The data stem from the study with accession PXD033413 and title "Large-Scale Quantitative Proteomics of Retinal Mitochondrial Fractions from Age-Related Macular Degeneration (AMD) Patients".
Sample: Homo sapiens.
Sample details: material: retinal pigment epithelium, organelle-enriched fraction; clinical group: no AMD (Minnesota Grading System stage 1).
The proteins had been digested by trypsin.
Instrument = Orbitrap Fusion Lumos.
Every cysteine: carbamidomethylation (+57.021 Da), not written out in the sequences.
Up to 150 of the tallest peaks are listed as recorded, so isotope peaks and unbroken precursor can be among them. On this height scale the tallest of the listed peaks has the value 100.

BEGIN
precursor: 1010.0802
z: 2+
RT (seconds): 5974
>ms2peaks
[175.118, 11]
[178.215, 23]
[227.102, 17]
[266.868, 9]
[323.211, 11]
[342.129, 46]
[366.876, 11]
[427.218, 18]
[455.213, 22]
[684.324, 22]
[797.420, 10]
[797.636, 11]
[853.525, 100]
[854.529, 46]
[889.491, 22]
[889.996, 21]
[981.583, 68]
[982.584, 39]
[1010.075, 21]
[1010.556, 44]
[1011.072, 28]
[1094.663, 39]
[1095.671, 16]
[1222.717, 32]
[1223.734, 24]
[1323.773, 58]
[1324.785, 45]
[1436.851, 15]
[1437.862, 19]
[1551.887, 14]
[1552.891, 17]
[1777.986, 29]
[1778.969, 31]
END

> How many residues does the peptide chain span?
It contains 17 residues.

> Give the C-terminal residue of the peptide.
That is arginine (R).

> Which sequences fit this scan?
LKPEDITQIQPQQLVLR [0.99]

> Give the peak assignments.
y7 = 853.53; y8 = 981.58; y11 = 1323.77; int PED = 342.13; y7 13C = 854.53; y11 13C = 1324.79; y9 = 1094.66; y8 13C = 982.58; y10 = 1222.72; y15 = 1777.99; int PEDI = 455.21; y15(2+) = 889.49; y15(2+) 13C = 890.00; prec(2+) = 1010.08; y12 13C = 1437.86; int PE = 227.10; y13 13C = 1552.89; y9 13C = 1095.67; y12 = 1436.85; y13 = 1551.89; y1 = 175.12

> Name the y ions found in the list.
y1, y7, y8, y9, y10, y11, y12, y13 and y15.

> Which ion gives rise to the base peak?
m/z 853.525 is due to y7, that is, the last 7 residues (PQQLVLR), charge 1+.

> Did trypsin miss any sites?
The peptide contains none.

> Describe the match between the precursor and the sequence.
-3.3 ppm, based on a calculated m/z of 1010.0835.